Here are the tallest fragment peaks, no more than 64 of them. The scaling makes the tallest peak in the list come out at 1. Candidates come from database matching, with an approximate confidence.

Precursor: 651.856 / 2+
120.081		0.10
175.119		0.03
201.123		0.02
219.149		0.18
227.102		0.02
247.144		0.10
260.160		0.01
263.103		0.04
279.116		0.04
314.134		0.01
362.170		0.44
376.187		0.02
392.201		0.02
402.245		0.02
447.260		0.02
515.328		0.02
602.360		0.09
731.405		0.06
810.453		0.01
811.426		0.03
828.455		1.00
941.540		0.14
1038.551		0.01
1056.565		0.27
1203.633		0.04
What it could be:
#1 VFDLPESLGGIR (confidence 0.99)
Elemental formula: C59H95N15O18
Theoretical neutral mass: 1301.6980 Da
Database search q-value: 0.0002
Residues whose order the peaks leave open: G9-I11
Marked peaks:
120.081,imm F
175.119,y1
201.123,SL internal
219.149,a2
227.102,PE internal
247.144,b2
263.103,FD internal
314.134,PES internal
362.170,b3
376.187,FDL internal
402.245,y4
515.328,y5
602.360,y6
731.405,y7
811.426,y8-NH3
828.455,y8
941.540,y9
1038.551,y10-H2O
1056.565,y10
1203.633,y11

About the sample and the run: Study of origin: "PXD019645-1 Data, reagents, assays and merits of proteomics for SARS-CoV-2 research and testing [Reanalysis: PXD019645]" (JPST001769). Digestion: trypsin. Acquired on Orbitrap Fusion Lumos.